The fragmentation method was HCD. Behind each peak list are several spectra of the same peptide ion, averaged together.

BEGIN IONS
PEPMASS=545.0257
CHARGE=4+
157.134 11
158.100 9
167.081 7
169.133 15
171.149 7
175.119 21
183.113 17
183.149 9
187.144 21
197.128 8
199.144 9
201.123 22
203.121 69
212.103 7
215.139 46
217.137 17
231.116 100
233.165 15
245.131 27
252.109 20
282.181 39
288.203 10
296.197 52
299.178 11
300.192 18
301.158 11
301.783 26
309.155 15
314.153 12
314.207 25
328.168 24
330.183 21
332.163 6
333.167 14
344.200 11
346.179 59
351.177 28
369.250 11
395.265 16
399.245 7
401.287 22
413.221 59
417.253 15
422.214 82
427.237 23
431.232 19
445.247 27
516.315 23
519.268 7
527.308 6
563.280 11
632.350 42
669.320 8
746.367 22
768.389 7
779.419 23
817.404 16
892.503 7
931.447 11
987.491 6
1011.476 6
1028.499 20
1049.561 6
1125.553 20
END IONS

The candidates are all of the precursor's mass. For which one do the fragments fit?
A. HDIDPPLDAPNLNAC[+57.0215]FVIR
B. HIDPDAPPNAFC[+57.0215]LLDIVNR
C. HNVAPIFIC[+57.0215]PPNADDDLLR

Answer: C

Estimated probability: 99%
Marked peaks:
  175.119 y1
  252.109 b2
  282.181 int API
  288.203 y2
  309.155 int PPN
  333.167 b3-H2O
  351.177 b3
  401.287 y3
  422.214 b4
  516.315 y4
  519.268 b5
  563.280 y10²⁺
  632.350 b6
  746.367 y6
  779.419 b7
  817.404 y7
  892.503 b8
  931.447 y8
  1011.476 y9-NH3
  1028.499 y9
  1125.553 y10